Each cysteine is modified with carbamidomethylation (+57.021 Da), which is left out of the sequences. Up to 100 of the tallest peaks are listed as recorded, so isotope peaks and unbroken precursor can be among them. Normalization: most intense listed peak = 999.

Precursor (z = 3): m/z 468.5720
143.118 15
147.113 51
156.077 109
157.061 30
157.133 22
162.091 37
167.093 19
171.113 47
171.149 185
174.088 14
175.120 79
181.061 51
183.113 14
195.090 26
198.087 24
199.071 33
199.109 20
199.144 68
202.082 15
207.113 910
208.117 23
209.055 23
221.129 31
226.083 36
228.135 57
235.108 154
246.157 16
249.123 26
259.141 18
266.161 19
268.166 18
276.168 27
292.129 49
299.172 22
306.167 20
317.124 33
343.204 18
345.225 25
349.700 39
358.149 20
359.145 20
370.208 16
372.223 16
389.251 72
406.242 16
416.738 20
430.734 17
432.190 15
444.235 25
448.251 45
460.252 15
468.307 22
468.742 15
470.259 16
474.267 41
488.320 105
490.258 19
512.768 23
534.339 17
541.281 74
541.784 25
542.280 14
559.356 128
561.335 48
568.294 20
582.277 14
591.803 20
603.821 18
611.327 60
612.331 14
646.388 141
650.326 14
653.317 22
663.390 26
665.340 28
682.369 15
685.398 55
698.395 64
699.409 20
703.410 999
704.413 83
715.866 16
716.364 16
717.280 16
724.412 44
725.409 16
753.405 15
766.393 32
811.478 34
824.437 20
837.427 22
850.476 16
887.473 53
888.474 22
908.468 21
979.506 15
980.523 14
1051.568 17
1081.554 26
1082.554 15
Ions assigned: y1+ (175.120), y4+ (448.251), y5+ (561.335), y6+ (698.395), y6++ (349.700), y7+ (811.478), y7++ (406.242), b2+ (202.082), a2+ (174.088)
Candidate: NSNNYLHLSVSR (confidence 0.90)
Modified residues: none | Formula: C59H94N20O20 | Monoisotopic mass: 1402.6953 Da | Bonds covered: 6 of 11 | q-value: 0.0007 | Taxon: Mus musculus | Observed mass: 1402.694 Da | Residues the ladder does not order: N1-S2, N3-Y5, S9-S11

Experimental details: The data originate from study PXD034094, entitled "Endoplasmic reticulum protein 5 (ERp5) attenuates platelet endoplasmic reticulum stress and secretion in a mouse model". Species of origin: Mus musculus. Proteins were proteolysed with trypsin. Measured on Q Exactive HF (HCD).